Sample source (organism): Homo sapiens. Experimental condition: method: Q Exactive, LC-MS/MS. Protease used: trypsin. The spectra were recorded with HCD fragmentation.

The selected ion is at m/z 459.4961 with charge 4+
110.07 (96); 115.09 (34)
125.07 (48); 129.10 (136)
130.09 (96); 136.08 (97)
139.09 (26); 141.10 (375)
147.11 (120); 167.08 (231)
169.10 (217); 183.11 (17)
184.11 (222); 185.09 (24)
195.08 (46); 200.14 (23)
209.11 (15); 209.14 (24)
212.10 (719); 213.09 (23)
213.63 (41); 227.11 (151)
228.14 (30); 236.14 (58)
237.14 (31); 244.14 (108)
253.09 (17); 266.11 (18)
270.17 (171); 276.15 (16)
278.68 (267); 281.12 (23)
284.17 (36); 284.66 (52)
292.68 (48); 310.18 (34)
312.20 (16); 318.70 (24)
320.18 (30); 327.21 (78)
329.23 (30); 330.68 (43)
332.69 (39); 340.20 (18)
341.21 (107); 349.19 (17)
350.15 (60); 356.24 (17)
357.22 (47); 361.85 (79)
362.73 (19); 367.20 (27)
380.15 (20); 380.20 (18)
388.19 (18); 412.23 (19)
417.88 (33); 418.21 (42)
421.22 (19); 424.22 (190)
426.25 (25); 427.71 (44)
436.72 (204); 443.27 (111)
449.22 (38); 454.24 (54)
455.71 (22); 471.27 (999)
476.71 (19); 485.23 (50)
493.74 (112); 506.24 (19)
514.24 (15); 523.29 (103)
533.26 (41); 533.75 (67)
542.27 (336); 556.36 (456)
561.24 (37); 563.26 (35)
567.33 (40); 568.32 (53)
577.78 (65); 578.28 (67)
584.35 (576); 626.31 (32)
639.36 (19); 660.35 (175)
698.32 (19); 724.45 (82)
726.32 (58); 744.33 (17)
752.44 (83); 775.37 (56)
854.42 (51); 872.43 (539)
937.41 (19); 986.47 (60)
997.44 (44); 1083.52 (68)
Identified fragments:
471.27,b4
212.10,internal PN
584.35,b5
872.43,y8
556.36,a5
141.10,internal PA-28
542.27,y10^2
184.11,internal PN-28
169.10,internal PA
436.72,y8^2
424.22,y4
660.35,y6
227.11,b2-17
129.10,y1-18
147.11,y1
493.74,y9^2
443.27,a4
244.14,b2
341.21,b6^2
523.29,y5
136.08,immonium Y
110.07,immonium H
130.09,y1-17
752.44,b7
724.45,a7
361.85,y10^3
1083.52,y10
533.75,y10-17^2
578.28,y11^2 iso1
577.78,y11^2
350.15,internal PDH
986.47,y9
236.14,b4^2
775.37,y7
454.24,b4-17
854.42,y8-18
485.23,y9-17^2
292.68,b5^2
357.22,b3
427.71,y8-18^2
330.68,y6^2
418.21,y12^3 iso1
533.26,y10-18^2
567.33,b5-17
332.69,b6-17^2
449.22,internal PDHV
561.24,internal PNPDH
284.17,b5-17^2
563.26,internal PDHVGG
310.18,y2
417.88,y12^3
626.31,y12^2
237.14,internal HV
228.14,internal IN
329.23,a3
367.20,y3
209.14,internal HV-28
185.09,internal PD-28
200.14,internal IN-28
213.09,internal PD
506.24,internal PDHVG
340.20,b3-17
388.19,y7^2
253.09,internal DH
349.19,y3-18
Proposed sequence: SRINLPAPNPDHVGGYK
Confidence in the match: very strong
Runners-up: none
Modifications: none
Formula: C81H127N25O24
Theoretical neutral mass: 1833.9486 Da
Precursor mass error: +3.7 ppm
Bonds covered: 15 of 16
Organism: Homo sapiens
Observed mass: 1833.955 Da